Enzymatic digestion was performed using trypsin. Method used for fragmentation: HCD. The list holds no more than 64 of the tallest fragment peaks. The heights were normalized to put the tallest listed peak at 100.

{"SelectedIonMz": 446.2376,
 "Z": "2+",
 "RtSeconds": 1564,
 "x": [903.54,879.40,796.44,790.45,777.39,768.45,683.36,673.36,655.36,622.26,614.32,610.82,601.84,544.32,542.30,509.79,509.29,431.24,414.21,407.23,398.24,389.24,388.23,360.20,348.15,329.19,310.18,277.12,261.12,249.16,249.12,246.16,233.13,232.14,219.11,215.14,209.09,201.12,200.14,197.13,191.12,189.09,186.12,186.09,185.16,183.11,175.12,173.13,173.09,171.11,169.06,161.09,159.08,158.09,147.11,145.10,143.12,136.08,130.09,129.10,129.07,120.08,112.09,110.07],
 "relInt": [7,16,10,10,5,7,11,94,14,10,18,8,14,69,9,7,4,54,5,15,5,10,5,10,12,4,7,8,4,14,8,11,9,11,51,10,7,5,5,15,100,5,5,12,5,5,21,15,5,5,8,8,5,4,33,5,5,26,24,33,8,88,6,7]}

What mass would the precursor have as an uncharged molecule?
890.461 Da, obtained as 2 × (m/z − 1.00728).

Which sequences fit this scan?
AFEIAQGR (very strong, 99%)

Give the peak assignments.
a2 at 191.12, y6 at 673.36, immonium F at 120.08, y5 at 544.32, y4 at 431.24, b2 at 219.11, y1 at 175.12, b3 at 348.15, internal-QG at 186.09, y2 at 232.14, y3 at 360.20, internal-FE-CO at 249.12, internal-FE at 277.12, immonium R-NH3 at 112.09, y4-NH3 at 414.21, y1-NH3 at 158.09

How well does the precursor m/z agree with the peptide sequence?
The deviation from the calculated m/z of 446.2378 is -0.4 ppm.